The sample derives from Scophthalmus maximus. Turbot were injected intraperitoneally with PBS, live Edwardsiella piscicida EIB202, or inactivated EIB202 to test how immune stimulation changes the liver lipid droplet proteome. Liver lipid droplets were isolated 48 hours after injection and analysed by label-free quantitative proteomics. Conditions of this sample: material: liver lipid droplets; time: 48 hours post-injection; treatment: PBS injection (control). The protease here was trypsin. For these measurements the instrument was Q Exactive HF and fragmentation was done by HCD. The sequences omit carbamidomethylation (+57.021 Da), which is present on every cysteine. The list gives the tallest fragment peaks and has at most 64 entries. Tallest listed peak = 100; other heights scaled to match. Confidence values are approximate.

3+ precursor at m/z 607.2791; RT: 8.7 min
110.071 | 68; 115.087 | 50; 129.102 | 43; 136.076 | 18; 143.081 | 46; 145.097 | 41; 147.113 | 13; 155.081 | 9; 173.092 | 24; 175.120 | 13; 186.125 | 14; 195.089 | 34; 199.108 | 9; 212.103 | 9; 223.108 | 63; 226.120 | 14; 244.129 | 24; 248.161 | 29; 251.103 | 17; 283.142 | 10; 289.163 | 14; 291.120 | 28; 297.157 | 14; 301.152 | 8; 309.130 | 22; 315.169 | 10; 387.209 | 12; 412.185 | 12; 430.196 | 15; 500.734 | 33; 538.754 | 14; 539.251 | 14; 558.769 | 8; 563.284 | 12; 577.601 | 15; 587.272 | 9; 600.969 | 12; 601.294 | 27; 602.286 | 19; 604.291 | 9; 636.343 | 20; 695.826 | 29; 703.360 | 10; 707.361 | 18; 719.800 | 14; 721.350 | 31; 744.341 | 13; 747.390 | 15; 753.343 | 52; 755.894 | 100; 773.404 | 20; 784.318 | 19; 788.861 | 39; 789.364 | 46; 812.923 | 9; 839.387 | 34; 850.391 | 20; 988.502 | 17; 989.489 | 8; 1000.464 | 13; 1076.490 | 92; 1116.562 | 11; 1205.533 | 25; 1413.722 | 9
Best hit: AATADGKEPEEGTWETK
Est. probability: 90%
Molecular formula: C77H118N20O31; Cleavages seen: 11 of 16; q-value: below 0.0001; Neutral mass: 1818.815 Da; Order not shown by the fragments: G6-K7, P9-E10, G12-T13, W14-E15
Fragment matches:
1076.490 y9
753.343 y13++
115.087 a2
143.081 b2
789.364 y14++ 13C
129.102 y1-H2O
788.861 y14++
839.387 y15++
721.350 y6
695.826 y12++
248.161 y2
1205.533 y10
244.129 b3
850.391 y7
430.196 b5
297.157 b4-H2O
539.251 y9++ 13C
226.120 b3-H2O
538.754 y9++
147.113 y1
744.341 b8
563.284 y4
412.185 b5-H2O
315.169 b4
301.152 DGK internal